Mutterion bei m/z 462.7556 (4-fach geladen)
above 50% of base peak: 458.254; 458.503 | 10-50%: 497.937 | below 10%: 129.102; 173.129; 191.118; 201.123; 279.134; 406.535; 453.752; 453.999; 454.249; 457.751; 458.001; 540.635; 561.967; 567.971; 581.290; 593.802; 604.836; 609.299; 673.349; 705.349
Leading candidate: EVKPWHRWTLRPDK, good
Formula: C86H130N26O20
Precursor error: -1.2 ppm
Explained intensity: 84%
Stretches of unproven order: E1-V2, P4-W5, H6-R7, W8-D13
Annotation:
| m/z | ion |
|---|---|
| 129.102 | y1-H2O |
| 201.123 | a2 |
| 458.254 | y7²⁺ |
| 458.503 | parent-NH3⁴⁺ |
| 497.937 | y11³⁺ |
| 540.635 | y12³⁺ |
| 567.971 | b13³⁺ |
| 604.836 | y9²⁺ |

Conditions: Experimental condition: run type: standard. Precursor fragmentation: HCD. No biological sample was used; the peptides were synthesised.